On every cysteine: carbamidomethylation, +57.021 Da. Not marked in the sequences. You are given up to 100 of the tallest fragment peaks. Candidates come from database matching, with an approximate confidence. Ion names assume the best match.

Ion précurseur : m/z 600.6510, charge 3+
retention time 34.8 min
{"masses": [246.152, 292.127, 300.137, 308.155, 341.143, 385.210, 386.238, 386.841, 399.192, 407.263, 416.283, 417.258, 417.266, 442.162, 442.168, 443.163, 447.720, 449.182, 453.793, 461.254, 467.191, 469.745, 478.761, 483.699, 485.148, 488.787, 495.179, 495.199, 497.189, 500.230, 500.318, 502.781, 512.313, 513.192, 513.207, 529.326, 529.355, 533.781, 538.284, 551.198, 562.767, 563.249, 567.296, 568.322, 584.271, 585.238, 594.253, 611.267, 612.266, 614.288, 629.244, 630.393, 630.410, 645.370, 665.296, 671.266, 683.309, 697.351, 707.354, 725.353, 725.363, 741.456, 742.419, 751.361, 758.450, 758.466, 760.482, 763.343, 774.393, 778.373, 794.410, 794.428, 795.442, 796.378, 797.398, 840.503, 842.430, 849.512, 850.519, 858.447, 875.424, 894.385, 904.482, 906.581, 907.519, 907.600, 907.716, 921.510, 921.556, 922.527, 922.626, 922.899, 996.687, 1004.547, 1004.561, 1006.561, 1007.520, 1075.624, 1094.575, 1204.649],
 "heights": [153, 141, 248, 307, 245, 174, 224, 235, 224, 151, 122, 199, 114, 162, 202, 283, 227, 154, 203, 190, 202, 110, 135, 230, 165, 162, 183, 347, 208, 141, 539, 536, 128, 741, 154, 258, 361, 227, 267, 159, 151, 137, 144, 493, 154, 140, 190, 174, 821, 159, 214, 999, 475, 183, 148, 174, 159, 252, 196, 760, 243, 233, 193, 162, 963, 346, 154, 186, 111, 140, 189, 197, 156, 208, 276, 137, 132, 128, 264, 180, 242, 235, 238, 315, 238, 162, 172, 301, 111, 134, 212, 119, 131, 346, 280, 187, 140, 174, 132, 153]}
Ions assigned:
500.318 y4+
794.410 y6+ +IT[Phospho]
907.519 y7+ +L
1004.561 y8+ +P
502.781 y8++
341.143 b3+ +PQD
513.192 b5+ +GD
612.266 b6+ +V
725.353 b7+ +I
796.378 b8+ +A
386.238 y3-NH3+
906.581 y8-H3PO4+
453.793 y8-H3PO4++
495.179 b5-H2O+
594.253 b6-H2O+
778.373 b8-H2O+
875.424 b9-H2O+
584.271 a6+
697.351 a7+
385.210 internal-GDVI
Candidate sequences:
  PQDGDVIAPLIT[Phospho]PQKK 98%
Calculated mass: 1798.9230 Da
Bonds covered: 8 of 15
Neutral mass: 1798.931 Da
Residues whose order the peaks leave open: P1-D3, G4-D5, I11-T12, P13-K16

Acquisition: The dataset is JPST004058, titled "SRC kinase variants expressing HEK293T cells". The material is from Homo sapiens. Experimental condition: strain: HEK293T; material: cell lysate; extract: TiO2 phosphopeptide enrichment. The digest was prepared with trypsin.